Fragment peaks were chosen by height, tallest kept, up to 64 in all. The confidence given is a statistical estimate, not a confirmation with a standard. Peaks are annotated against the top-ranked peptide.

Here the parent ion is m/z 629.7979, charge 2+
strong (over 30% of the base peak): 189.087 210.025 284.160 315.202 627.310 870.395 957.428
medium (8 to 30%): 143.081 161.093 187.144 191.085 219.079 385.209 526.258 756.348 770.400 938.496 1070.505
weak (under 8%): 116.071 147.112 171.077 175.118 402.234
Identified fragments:
  175.118 y1 +R
  526.258 y4 +TYS
  627.310 y5 +T
  756.348 y6 +E
  870.395 y7 +N
  957.428 y8 +S
  1070.505 y9 +L
  189.087 b2 +ST
  171.077 b2-H2O
  284.160 b3-H2O
  161.093 a2
Proposed peptides:
1) STLSNETTYSR [secure]
Modified residues: none; Chemical formula: C51H83N15O22; Theoretical neutral mass: 1257.5837 Da; Precursor error: -2.0 ppm; Intensity explained: 57%; Bonds covered: 7 of 10; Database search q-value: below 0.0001; Source protein: DUF560 domain-containing protein (PP_5587, A0A140FWD5); Organism: Pseudomonas putida; Observed mass: 1257.581 Da; Residues the ladder does not order: S1-T2, T8-S10

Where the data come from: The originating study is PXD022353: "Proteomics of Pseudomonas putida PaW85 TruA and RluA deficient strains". The sample derives from Pseudomonas putida KT2440. Recorded for this sample: strain: PaW85 (KT2440 isogenic); material: whole cells; genotype: truA deletion; medium: M9 glucose + casamino acids; time: mid-log phase. Proteins were cut into peptides with trypsin. Instrument for these spectra: LTQ Orbitrap XL.